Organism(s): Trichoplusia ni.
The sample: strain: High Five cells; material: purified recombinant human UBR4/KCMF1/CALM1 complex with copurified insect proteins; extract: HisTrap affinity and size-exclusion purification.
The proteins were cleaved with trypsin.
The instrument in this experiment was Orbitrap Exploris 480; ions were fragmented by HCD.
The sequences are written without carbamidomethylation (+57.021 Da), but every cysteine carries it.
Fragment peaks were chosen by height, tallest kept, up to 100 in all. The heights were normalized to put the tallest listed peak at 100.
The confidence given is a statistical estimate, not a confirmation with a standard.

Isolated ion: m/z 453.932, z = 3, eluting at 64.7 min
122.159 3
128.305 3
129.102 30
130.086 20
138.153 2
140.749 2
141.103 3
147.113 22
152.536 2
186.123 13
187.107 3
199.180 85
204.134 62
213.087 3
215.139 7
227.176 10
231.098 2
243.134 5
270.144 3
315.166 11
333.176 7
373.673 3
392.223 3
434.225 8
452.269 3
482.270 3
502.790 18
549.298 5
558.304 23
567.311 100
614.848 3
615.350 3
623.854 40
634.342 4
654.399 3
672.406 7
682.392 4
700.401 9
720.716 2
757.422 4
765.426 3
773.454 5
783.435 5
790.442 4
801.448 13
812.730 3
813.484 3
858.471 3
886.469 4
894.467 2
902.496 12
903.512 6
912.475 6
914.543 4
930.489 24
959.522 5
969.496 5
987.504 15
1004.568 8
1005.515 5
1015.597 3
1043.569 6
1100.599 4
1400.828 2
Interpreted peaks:
  147.113 y1 +K
  204.134 y2 +G
  333.176 y3 +E
  434.225 y4 +T
  634.342 y6 +SI
  790.442 y7 +R
  452.269 y8²⁺ +L
  1004.568 y9 +T
  502.790 y9²⁺
  567.311 y10²⁺ +E
  623.854 y11²⁺ +I
  227.176 b2 +LI
  813.484 b7
  129.102 y1-H2O
  130.086 y1-NH3
  186.123 y2-H2O
  187.107 y2-NH3
  315.166 y3-H2O
  558.304 y10-H2O²⁺
  614.848 y11-H2O²⁺
  199.180 a2
  213.087 int ET-H2O
  215.139 int TL
  231.098 int ET
  243.134 int IE
  615.350 y11-H2O²⁺ M+1
What it could be:
1) LIETLRSITEGK	99%
Elemental formula: C59H106N16O20
Calculated monoisotopic mass: 1358.7769 Da
Intensity explained: 72%
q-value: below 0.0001
Residues the ladder does not order: none